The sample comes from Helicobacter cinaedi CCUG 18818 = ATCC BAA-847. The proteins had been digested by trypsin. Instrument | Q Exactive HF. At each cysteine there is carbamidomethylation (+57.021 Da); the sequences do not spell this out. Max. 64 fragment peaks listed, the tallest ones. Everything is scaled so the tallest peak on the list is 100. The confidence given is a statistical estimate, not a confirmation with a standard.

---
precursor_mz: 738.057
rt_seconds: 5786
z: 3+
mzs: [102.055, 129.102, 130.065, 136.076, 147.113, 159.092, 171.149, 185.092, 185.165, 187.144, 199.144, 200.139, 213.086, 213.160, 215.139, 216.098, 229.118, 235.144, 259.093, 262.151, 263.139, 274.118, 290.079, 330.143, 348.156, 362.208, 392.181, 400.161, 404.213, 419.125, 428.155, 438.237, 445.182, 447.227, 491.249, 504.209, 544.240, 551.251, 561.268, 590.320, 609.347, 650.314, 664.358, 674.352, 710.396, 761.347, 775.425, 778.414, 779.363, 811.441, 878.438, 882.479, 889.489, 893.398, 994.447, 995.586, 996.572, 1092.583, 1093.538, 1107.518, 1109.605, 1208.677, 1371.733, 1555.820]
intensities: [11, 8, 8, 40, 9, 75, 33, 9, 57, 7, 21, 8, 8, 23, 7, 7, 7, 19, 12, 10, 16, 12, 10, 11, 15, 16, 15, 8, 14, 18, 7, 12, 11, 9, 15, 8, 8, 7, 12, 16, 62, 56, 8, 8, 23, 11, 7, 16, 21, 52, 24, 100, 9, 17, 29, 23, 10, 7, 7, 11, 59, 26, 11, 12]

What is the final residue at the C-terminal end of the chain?
Arginine (R)

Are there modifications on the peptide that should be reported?
The answer is no.

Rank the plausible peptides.
IVWSGNPSYVNIATTPHISR
Confidence: 99%

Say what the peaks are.
y8 at 882.48 | imm W at 159.09 | y5 at 609.35 | y10 at 1109.61 | a2 at 185.17 | y7 at 811.44 | imm Y at 136.08 | y11 at 1208.68 | b2 at 213.16 | y6 at 710.40 | int. YV-CO at 235.14 | y14++ at 778.41 | int. YV at 263.14 | int. PSY at 348.16 | int. PSYVN at 561.27 | int. WS at 274.12 | y14 at 1555.82 | y12 at 1371.73 | int. PSY-H2O at 330.14 | int. WSGN at 445.18 | y2 at 262.15 | int. PS at 185.09 | int. PSYV at 447.23 | int. PSYVNI at 674.35 | y10-NH3 at 1092.58
Probable second peptide in the scan: VVYVEVCEEITNEPDYQK, charge 3, m/z 738.68; its peaks: y1 at 147.11 | b2 at 199.14 | b3 at 362.21 | y3 at 438.24 | b5 at 590.32 | y5 at 650.31 | y7 at 893.40 | y8 at 994.45